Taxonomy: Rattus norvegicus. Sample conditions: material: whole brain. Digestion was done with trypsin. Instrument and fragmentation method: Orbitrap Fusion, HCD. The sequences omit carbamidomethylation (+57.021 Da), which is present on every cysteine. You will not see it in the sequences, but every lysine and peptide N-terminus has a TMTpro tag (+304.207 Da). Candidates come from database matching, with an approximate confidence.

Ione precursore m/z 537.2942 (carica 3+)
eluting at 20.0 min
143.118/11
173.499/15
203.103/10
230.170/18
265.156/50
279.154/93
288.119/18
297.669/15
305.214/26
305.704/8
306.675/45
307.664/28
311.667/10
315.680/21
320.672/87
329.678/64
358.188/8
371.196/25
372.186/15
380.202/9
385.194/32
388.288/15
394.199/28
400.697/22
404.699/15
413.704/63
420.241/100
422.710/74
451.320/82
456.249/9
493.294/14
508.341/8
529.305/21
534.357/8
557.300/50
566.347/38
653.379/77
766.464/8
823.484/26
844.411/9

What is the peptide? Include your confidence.
DHTEGLSDK, 99%

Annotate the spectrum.
b1 at 420.241, b2 2+ at 279.154, b3-H2O 2+ at 320.672, y1 at 451.320, y3 at 653.379, b5 2+ at 422.710, b3 2+ at 329.678, b5-H2O 2+ at 413.704, b2 at 557.300, y2 at 566.347, b4-H2O 2+ at 385.194, b4 2+ at 394.199, y5 at 823.484, tag ion at 305.214, a2 at 529.305, internal-TEG at 288.119, b5 at 844.411, y4 at 766.464